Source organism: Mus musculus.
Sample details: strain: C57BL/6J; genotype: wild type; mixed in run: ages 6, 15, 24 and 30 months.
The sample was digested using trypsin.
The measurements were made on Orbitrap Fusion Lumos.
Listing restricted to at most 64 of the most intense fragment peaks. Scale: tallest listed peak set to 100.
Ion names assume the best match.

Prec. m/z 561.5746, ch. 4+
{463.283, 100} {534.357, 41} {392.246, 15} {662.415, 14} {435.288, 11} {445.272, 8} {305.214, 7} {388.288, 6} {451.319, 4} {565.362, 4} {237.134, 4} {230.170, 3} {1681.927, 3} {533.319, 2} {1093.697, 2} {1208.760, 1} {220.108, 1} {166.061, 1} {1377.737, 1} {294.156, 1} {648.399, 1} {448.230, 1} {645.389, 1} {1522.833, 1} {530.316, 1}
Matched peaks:
- 451.319: y(1) +K[TMTpro]
- 565.362: y(2) +N
- 662.415: y(3) +P
- 1208.760: y(5) +NK[TMTpro]
- 237.134: b(2) +VH
- 294.156: b(3) +G
- 448.230: b(5) +PG
- 645.389: y(3)-NH3
- 305.214: tag ion
Peptide: VHGPGIQSGTTNK[TMTpro]PNK[TMTpro]
Match confidence: 90%
Elemental formula: C85[13C]14H165N25[15N]4O29
Monoisotopic mass: 2242.2679 Da
Mass error: +0.6 ppm
Matched intensity: 16%
Bond coverage: 7 of 15
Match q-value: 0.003
Species: Mus musculus
Measured neutral mass: 2242.269 Da
Residues whose order the peaks leave open: V1-H2, P4-G5, I6-T11, N12-K13